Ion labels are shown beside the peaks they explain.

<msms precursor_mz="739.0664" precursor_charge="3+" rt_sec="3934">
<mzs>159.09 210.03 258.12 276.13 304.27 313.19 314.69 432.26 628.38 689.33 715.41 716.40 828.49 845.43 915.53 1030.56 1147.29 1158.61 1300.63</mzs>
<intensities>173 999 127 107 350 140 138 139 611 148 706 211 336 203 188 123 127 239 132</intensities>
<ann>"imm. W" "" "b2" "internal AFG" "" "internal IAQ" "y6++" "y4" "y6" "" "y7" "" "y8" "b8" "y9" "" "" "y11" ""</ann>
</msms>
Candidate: WAFGAIAQLVENSLSPVVASR (confidence 90%)
Elemental formula: C101H159N27O29
Calculated mass: 2214.1797 Da
Precursor error: -1.1 ppm
Matched intensity: 60%
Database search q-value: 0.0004
Taxon: Toxoplasma gondii
Neutral mass: 2214.177 Da

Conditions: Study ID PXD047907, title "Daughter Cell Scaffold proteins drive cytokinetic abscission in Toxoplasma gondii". Species: Toxoplasma gondii GT1. The study characterises Daughter Cell Scaffold proteins (DCS1, DCS2, PP2A-B2/DCS3) needed for cytokinetic abscission in Toxoplasma gondii tachyzoites. HA-tagged auxin-degradable strains and the parental Tir1 strain were used in anti-HA co-immunoprecipitations, with input and bound fractions analysed by mass spectrometry to find interacting partners. Sample details: material: tachyzoites. The protease used was trypsin. Which instrument? Q Exactive.